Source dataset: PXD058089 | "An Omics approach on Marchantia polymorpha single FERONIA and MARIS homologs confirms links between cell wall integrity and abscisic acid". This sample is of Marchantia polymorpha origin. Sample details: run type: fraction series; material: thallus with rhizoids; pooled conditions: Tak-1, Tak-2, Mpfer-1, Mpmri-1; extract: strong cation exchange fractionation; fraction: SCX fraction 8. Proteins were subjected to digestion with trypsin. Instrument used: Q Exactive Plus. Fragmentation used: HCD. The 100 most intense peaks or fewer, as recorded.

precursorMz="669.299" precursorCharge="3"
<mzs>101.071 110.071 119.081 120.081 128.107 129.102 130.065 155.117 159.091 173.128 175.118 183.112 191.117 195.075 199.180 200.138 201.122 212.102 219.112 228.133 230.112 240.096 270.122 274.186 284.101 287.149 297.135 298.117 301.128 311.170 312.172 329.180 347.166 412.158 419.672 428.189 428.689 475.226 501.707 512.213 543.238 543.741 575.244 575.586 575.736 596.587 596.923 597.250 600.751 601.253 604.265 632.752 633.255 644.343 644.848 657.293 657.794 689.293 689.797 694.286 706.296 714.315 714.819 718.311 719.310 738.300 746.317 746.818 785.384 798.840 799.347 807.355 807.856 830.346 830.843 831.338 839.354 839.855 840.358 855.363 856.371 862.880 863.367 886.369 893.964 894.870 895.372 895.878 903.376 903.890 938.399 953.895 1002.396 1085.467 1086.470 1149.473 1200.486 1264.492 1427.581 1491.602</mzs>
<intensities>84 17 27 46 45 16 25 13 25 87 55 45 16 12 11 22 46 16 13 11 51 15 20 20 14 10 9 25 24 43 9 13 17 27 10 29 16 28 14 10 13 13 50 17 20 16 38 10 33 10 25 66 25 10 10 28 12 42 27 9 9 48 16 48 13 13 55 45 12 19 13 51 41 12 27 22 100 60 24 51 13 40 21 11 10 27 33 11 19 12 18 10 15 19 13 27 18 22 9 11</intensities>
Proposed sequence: VTQWNLDFM(ox)HNEQGDR, probability 99%
PTMs: oxidation on M9
Calculated mass: 2004.8748 Da
Bond coverage: 14 of 15
Source protein: Phospho-2-dehydro-3-deoxyheptonate aldolase (AXG93_4346s1040, A0A176WRX1)
Stretches of unproven order: G14-D15
What each peak is:
839.354  y13^2+
173.128  a2
101.071  immonium Q
632.752  y10^2+
839.855  y13^2+ isotope
175.118  y1
746.317  y12^2+
230.112  TQ internal
807.355  y13-CH4SO^2+
855.363  y7
575.244  y9^2+
714.315  y12-CH4SO^2+
718.311  y6
201.122  b2
120.081  immonium F
183.112  b2-H2O
746.818  y12^2+ isotope
311.170  b3-H2O
689.293  y11^2+
807.856  y13-CH4SO^2+ isotope
600.751  y10-CH4SO^2+
895.372  y14-NH3^2+ isotope
428.189  y7^2+
475.226  y4
657.293  y11-CH4SO^2+
689.797  y11^2+ isotope
830.843  y13-NH3^2+
894.870  y14-NH3^2+
1149.473  y9
159.091  immonium W
633.255  y10^2+ isotope
604.265  y5
840.358  y13^2+ 2nd isotope
301.128  WN internal
200.138  NL-CO internal
831.338  y13-NH3^2+ isotope
1264.492  y10
903.376  y14^2+
1085.467  y9-CH4SO
938.399  y8-CH4SO
110.071  immonium H
347.166  y3
714.819  y12-CH4SO^2+ isotope
212.102  TQ-H2O internal
428.689  y7^2+ isotope
1002.396  y8
501.707  y8^2+
543.238  y9-CH4SO^2+
329.180  b3
856.371  y7 isotope
543.741  y9-CH4SO^2+ isotope
719.310  y6 isotope
1086.470  y9-CH4SO isotope
830.346  y13-H2O^2+
657.794  y11-CH4SO^2+ isotope
895.878  y14-NH3^2+ 2nd isotope
228.133  NL internal
1491.602  y12
601.253  y10-CH4SO^2+ isotope
419.672  y7-NH3^2+
953.895  y15^2+
312.172  b3-H2O isotope